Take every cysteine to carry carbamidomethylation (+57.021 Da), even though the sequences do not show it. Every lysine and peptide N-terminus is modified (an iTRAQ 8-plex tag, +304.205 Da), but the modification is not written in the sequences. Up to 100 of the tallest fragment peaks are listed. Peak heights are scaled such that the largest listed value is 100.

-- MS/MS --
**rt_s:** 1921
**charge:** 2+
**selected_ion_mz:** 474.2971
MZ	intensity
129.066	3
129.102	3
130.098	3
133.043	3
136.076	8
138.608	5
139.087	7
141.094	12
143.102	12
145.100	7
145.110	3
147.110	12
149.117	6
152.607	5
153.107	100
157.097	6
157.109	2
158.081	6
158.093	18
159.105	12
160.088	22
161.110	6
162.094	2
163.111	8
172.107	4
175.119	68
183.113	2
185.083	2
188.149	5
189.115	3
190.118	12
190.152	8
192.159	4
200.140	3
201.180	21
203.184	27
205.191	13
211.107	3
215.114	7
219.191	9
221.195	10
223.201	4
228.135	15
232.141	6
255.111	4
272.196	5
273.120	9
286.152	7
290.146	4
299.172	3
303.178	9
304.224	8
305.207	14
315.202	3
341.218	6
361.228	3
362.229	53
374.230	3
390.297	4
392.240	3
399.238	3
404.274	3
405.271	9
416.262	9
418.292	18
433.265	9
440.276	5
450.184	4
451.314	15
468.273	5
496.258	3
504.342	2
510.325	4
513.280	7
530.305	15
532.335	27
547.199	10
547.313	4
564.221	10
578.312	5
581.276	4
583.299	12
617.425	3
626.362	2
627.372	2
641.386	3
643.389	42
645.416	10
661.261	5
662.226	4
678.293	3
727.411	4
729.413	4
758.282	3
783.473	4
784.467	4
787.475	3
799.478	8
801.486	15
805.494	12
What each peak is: 175.119 = y1 +R, 232.141 = y2 +G, 303.178 = y3 +A, 416.262 = y4 +L, 530.305 = y6 +GG, 418.292 = b1 +L, 532.335 = b3 +GG, 157.109 = y1-H2O, 158.093 = y1-NH3, 215.114 = y2-NH3, 286.152 = y3-NH3, 399.238 = y4-NH3, 513.280 = y6-NH3, 504.342 = a3, 228.135 = internal-GGL, 299.172 = internal-GGLA
Likeliest peptide: LGGLAGR
Estimated probability: 95%
Mods: only the fixed ones
Formula: C34[13C]7H74N13[15N]O11
Calculated mass: 946.5867 Da
Precursor error: -7.4 ppm
Matched intensity: 23%
Bond coverage: 5 of 6
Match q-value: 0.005
Protein: Thiamin pyrophosphokinase 1 (TPK1, A0A8D1PDS6)
Protein positions: 125-131
Peptide ends: one end was not made by the enzyme
Residues the ladder does not order: none

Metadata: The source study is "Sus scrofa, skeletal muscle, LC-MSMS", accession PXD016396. The material is from Sus scrofa domesticus. Proteins were proteolysed with trypsin. Instrument = Orbitrap Fusion; fragmentation = HCD.